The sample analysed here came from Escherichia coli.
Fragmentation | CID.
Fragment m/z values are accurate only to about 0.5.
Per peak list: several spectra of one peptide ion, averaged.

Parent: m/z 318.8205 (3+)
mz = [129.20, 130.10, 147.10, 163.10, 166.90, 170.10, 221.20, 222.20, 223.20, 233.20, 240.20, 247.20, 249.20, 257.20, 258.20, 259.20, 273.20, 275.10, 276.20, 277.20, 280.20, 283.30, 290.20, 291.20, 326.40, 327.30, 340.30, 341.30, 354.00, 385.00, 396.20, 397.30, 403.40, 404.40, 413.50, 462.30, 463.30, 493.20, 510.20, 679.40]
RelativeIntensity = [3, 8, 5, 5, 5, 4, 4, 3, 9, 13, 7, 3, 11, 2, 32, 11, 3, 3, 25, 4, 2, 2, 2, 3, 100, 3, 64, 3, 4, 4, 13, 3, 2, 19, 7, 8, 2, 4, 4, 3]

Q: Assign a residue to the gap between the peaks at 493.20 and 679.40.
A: The interval measures 186.20 and matches tryptophan (W), residue mass 186.08.

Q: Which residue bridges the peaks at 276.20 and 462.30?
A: The gap is 186.10, which matches tryptophan (W), residue mass 186.08.

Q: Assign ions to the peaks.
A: y1+ at 147.10, y2+ at 276.20, y3+ at 462.30, y4++ at 280.20, b2+ at 249.20, b3+ at 396.20, b4+ at 493.20, b4++ at 247.20, b5+ at 679.40, b5++ at 340.30, y1-NH3+ at 130.10, y2-H2O+ at 258.20, a2+ at 221.20, b3+ isotope at 397.30, y3+ isotope at 463.30

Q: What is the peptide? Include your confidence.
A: E[Glu->pyro-Glu]HFPWEK 99%

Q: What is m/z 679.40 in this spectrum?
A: That peak, m/z 679.40, is b5+: the first 5 residues (EHFPW), charge 1+.

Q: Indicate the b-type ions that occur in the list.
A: b2, b3, b4 and b5.